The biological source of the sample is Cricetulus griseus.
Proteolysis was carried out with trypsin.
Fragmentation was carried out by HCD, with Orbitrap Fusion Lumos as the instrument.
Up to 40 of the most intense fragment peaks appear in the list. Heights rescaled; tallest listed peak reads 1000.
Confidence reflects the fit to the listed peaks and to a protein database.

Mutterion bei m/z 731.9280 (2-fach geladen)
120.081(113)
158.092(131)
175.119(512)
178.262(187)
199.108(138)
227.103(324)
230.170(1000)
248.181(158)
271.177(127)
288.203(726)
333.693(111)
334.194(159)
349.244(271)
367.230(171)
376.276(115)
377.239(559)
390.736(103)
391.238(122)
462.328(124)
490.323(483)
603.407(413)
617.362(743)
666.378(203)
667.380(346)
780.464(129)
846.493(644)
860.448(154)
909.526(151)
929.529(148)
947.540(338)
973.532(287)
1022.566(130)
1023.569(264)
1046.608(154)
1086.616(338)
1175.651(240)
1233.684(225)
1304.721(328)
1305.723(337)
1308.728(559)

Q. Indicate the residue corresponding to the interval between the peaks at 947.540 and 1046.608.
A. The match is valine (V): gap 99.068, residue mass 99.068.

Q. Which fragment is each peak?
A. y1 175.119, y2 288.203, y5 617.362, y7 860.448, y8 973.532, y9 1086.616, b1 377.239, b2 490.323, b3 603.407, b5 846.493, b6 947.540, b7 1046.608, b8 1175.651, y1-NH3 158.092, y2-NH3 271.177, b6-H2O 929.529, a1 349.244, a2 462.328, imm F 120.081, intact tag 230.170

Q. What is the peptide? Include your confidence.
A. (+229.16)-FLLQDTVELR
Reliability: firm

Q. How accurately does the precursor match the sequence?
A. The m/z should be 731.9270 in theory, so the error is +1.4 ppm.

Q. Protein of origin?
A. Eukaryotic translation initiation factor 4 gamma 2 (Eif4g2, A0A9J7FQD8), residues 332 to 341; the same sequence is also encoded elsewhere (other genes: 3).